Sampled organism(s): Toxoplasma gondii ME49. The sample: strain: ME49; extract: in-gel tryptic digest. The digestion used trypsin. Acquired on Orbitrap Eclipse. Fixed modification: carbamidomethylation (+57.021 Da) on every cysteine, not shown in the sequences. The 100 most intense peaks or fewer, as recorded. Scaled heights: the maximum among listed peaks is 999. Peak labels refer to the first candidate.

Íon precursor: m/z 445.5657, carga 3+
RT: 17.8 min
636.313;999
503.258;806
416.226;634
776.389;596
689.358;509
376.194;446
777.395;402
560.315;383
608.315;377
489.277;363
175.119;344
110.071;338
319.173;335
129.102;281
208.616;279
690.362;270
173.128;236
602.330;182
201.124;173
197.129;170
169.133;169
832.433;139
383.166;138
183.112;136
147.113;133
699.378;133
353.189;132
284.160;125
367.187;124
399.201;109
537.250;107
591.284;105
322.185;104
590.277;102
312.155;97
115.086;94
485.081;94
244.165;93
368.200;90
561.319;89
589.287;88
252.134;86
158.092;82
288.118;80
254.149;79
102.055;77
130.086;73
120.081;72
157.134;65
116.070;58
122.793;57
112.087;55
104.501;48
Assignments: y1 +R at 175.119, y3 +GS at 319.173, y4 +P at 416.226, y4^2 at 208.616, y5 +S at 503.258, y5^2 at 252.134, y6 +V at 602.330, y7 +P at 699.378, b4 at 383.166, b6 +PG at 537.250, b7 +V at 636.313, b8^2 +P at 367.187, b9 +V at 832.433, y1-NH3 at 158.092, y4-NH3 at 399.201, a7 at 608.315, int VP-CO at 169.133, int VP at 197.129, int PGV at 254.149, int PVS at 284.160, H immonium at 110.071, R-NH3 immonium at 112.087
Rank 1: SGTHPGVPVSPGSR (99%)
Formula: C56H91N19O19; Theoretical neutral mass: 1333.6739 Da; Bond coverage: 8 of 13; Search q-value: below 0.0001; Observed mass: 1333.675 Da
Apparently also in the isolation window: LSEALGSGR (2+, m/z 445.24): b2 at 201.124, y4 at 376.194, y5 at 489.277, y6 at 560.315, y7 at 689.358, y8 at 776.389